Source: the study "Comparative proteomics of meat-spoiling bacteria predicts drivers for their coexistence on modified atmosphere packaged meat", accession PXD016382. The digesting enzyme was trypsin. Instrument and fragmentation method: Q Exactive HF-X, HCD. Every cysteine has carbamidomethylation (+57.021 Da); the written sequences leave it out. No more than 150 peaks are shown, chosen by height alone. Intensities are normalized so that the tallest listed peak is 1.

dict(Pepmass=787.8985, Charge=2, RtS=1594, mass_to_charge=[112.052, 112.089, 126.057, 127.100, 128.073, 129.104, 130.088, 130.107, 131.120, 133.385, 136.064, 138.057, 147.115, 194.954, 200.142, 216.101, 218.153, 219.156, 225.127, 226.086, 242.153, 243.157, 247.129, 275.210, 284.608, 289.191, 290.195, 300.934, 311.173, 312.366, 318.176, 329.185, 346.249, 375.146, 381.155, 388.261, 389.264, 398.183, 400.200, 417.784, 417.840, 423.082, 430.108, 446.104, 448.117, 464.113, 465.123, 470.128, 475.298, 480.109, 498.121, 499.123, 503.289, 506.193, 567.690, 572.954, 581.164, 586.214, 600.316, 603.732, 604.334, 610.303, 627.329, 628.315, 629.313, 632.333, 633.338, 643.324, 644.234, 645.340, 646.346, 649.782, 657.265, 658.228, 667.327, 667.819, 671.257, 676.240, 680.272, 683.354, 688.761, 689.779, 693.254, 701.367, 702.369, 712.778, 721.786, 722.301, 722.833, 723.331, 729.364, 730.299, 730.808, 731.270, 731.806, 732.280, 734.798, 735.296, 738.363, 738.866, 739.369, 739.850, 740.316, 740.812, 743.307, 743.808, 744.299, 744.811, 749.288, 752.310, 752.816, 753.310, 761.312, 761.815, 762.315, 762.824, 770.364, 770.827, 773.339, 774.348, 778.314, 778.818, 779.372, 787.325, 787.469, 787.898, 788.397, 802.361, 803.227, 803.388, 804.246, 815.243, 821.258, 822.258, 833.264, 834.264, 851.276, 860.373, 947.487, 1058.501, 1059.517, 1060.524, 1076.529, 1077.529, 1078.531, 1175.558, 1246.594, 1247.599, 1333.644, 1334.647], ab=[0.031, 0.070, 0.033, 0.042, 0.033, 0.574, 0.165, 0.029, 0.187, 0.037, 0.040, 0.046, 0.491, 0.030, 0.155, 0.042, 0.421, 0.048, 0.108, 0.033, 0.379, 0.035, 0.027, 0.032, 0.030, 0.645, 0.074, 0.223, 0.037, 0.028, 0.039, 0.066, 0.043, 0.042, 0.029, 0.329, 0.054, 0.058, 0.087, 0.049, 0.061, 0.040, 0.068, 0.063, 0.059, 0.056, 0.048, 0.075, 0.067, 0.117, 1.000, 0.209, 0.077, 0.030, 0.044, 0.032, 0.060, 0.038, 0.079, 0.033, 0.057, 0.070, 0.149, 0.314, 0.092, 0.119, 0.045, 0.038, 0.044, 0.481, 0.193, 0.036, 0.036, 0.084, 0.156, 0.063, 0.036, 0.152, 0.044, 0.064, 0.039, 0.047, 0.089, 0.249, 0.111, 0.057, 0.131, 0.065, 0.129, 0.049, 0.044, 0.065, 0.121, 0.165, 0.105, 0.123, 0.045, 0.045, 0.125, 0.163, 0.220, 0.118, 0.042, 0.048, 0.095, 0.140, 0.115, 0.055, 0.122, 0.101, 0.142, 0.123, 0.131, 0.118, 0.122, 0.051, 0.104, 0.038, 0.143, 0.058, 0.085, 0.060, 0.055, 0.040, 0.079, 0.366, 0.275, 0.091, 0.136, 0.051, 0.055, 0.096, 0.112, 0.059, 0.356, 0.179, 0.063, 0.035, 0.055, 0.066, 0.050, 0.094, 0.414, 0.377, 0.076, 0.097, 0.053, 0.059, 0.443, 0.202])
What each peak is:
y1: 147.115
y2: 275.210
y3: 346.249
y4: 475.298
y5: 604.334
y9: 1060.524
y10: 1175.558
y11: 1246.594
y12: 1333.644
y12++: 667.327
b2: 242.153
b3: 329.185
y1-H2O: 129.104
y1-NH3: 130.088
y13-NH3++: 722.833
b2-NH3: 225.127
b3-H2O: 311.173
precursor-NH3++: 779.372
precursor++: 787.898
y1-H2O iso1: 130.107
b2 iso1: 243.157
y13-NH3++ iso1: 723.331
precursor++ iso1: 788.397
y11 iso1: 1247.599
y12 iso1: 1334.647
Candidate: LQSADNDNLEEAKK
Posterior probability: 95%
Elemental formula: C64H107N19O27 | Calculated monoisotopic mass: 1573.7584 Da | Precursor error: +15.3 ppm | Intensity explained: 23% | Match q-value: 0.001 | Measured neutral mass: 1573.782 Da | Order taken from the database: L1-Q2, N6-L9